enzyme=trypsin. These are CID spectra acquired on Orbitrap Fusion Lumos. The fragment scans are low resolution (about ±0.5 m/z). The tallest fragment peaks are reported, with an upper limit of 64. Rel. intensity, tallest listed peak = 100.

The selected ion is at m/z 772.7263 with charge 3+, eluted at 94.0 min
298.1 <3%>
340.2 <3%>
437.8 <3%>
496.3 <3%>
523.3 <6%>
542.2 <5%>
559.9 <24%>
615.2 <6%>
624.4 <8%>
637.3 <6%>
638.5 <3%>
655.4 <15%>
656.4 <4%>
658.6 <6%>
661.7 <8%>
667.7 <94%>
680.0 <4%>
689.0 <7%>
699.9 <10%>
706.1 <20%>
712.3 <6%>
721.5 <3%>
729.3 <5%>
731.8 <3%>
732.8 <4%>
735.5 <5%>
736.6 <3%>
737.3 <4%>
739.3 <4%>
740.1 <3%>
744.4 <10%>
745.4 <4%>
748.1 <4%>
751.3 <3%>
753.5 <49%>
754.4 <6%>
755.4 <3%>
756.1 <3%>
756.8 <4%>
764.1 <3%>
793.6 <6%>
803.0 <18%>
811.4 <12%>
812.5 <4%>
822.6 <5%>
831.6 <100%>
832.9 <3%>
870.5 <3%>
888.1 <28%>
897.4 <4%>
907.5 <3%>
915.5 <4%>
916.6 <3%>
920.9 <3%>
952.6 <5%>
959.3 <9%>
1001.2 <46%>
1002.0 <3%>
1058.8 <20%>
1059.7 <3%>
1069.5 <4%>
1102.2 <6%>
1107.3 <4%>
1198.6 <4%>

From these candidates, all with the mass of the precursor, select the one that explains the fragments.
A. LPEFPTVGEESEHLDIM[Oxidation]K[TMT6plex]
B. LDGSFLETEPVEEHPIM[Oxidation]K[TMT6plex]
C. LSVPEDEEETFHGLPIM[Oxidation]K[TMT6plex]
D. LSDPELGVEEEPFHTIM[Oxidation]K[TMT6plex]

D

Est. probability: 0.99
Peak identities: 523.3 y(2); 542.2 b(5); 559.9 y(7) 2+; 624.4 y(8) 2+; 637.3 b(6)-H2O; 655.4 b(6); 656.4 b(6) iso1; 661.7 y(15)-H2O 3+; 667.7 y(15) 3+; 689.0 y(9) 2+; 706.1 y(16) 3+; 712.3 b(7); 737.3 y(4); 744.4 y(10)-H2O 2+; 753.5 y(10) 2+; 803.0 y(11) 2+; 811.4 b(8); 812.5 b(8) iso1; 831.6 y(12) 2+; 888.1 y(13) 2+; 897.4 b(16) 2+; 952.6 y(14) 2+; 1001.2 y(15) 2+; 1058.8 y(16) 2+; 1069.5 b(10); 1102.2 y(17) 2+; 1198.6 b(11)